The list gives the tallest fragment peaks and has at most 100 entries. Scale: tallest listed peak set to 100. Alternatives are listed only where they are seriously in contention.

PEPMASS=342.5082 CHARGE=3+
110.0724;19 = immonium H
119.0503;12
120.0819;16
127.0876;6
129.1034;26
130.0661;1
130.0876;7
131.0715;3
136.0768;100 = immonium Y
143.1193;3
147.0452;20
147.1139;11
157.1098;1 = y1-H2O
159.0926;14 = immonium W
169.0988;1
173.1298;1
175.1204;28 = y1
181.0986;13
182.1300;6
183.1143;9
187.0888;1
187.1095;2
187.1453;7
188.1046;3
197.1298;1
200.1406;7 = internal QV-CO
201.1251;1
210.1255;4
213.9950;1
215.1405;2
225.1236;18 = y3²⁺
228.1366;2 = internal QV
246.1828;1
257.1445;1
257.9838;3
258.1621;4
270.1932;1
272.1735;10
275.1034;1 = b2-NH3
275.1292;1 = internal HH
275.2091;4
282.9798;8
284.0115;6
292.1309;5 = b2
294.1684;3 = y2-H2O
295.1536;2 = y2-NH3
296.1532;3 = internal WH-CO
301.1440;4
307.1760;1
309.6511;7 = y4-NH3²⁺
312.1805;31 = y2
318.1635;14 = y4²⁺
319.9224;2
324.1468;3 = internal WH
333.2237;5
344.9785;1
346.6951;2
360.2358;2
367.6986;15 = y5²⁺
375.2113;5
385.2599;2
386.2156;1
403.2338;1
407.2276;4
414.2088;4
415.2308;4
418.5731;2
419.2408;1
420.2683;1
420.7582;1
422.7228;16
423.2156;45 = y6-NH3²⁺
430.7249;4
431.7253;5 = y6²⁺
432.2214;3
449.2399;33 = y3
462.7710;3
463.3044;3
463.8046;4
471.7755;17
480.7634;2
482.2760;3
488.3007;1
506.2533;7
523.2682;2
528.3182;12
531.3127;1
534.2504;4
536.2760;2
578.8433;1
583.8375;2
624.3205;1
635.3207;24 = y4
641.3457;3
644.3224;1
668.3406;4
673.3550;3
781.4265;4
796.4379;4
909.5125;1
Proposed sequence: YQVWHHR
Match confidence: 0.99
PTMs: none
Calculated mass: 1024.4991 Da
Backbone bonds with an ion: 6 of 6
Taxon: Homo sapiens

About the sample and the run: Origin (species): Homo sapiens. Fragmentation = HCD.